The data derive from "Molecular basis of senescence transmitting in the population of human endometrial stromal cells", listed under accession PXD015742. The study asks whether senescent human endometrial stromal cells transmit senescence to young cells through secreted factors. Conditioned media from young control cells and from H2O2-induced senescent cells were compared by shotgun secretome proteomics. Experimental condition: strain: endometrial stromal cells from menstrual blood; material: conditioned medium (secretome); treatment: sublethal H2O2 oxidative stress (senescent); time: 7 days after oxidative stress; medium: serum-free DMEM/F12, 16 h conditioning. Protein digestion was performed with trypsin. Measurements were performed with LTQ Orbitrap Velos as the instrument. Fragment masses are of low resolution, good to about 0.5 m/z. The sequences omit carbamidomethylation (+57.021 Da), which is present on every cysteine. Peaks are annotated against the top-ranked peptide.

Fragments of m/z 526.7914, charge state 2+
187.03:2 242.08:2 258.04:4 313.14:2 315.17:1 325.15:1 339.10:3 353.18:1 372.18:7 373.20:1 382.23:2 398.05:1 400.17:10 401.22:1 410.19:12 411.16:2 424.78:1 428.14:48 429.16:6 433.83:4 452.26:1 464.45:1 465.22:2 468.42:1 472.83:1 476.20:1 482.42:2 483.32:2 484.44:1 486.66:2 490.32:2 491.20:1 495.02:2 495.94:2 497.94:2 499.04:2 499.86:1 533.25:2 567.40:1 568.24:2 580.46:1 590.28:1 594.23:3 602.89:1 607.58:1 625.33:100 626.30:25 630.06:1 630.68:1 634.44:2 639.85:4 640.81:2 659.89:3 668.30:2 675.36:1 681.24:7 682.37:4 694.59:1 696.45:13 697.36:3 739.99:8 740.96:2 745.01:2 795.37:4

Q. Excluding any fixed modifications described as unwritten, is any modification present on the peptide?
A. No modifications to list.

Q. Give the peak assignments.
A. 372.18 = y4 | 625.33 = y7 | 795.37 = y9 | 433.83 = y10(2+) | 187.03 = b2 | 428.14 = b5 | 681.24 = b8 | 410.19 = b5-H2O | 400.17 = a5 | 373.20 = y4 iso1 | 411.16 = b5-H2O iso1 | 429.16 = b5 iso1 | 626.30 = y7 iso1

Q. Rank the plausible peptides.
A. GEAGIPGVPGAK - almost certain

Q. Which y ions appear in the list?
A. y4, y7, y9 and y10.

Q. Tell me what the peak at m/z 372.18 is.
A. That's y4 at m/z 372.18, in other words the last 4 residues (PGAK), charge 1+.